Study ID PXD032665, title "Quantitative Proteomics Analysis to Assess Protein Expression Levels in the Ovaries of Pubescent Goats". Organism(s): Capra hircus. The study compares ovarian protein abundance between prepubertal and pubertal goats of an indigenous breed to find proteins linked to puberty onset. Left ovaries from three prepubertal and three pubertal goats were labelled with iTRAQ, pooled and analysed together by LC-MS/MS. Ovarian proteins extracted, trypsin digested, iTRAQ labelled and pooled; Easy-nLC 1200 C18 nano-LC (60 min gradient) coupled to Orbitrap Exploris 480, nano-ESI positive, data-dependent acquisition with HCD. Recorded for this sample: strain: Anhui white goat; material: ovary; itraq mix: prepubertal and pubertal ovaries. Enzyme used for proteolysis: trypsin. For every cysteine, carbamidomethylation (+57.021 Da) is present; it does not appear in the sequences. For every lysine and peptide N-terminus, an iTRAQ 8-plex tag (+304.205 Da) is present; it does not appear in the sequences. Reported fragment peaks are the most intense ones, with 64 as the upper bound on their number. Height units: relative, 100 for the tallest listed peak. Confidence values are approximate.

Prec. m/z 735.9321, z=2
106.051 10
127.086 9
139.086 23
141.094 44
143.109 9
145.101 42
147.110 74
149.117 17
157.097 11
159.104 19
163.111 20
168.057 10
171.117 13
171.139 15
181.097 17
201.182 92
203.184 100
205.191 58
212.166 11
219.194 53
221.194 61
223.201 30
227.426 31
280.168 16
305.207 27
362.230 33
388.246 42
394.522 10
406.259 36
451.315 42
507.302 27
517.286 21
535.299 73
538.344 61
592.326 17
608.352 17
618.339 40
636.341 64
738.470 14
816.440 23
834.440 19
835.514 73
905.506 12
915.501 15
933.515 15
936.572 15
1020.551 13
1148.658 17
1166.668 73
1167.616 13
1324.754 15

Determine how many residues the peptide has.
It has 8 residues.

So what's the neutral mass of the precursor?
1469.850 Da, the result of (m/z minus 1.00728) times 2.

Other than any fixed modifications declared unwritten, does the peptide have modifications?
Nope.

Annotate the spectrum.
406.259 b1 | 451.315 y1 | 507.302 a2 | 517.286 b2-H2O | 535.299 b2 | 538.344 y2 | 608.352 a3 | 618.339 b3-H2O | 636.341 b3 | 738.470 y4 | 816.440 b5-H2O | 834.440 b5 | 835.514 y5 | 915.501 b6-H2O | 933.515 b6 | 936.572 y6 | 1020.551 b7

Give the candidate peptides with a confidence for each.
TETPTVSK
Posterior probability: 0.99

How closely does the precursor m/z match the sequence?
Expected m/z 735.9348; deviation -3.7 ppm.

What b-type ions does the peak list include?
b1, b2, b3, b5, b6 and b7.

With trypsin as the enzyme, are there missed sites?
It has none.